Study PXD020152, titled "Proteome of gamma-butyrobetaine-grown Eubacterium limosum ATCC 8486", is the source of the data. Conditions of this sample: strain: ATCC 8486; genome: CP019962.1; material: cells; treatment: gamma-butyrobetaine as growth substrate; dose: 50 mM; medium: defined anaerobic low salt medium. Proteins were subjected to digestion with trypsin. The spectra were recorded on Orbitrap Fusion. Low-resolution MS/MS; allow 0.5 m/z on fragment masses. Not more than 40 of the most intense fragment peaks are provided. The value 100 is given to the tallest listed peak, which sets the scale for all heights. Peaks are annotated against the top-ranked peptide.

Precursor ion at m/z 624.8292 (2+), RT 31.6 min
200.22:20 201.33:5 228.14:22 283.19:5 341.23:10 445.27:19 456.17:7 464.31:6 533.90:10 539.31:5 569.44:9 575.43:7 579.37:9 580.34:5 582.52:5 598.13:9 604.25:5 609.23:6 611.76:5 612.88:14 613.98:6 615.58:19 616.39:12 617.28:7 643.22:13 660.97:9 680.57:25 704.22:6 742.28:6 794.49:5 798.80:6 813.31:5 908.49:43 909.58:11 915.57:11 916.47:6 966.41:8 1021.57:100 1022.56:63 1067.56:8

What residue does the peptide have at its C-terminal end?
The residue is lysine (K).

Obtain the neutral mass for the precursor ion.
Neutral mass = 2 × (m/z − 1.00728) = 1247.644 Da.

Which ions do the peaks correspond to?
a2 200.22
b2 228.14
b3 341.23
b4 456.17
y4 464.31
b5 569.44
y5 579.37
y6 680.57
y8 908.49
y8 13C 909.58
b8 916.47
y9 1021.57
y9 13C 1022.56

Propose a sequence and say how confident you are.
NIIDLTDMSVK, confident

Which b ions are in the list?
b2, b3, b4, b5 and b8.

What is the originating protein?
UvrABC system protein A (uvrA, A0A6N3D3I6), residues 423 to 433.

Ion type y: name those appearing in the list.
y4, y5, y6, y8 and y9.

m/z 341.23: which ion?
The ion b3 accounts for m/z 341.23: the first 3 residues (NII), charge 1+.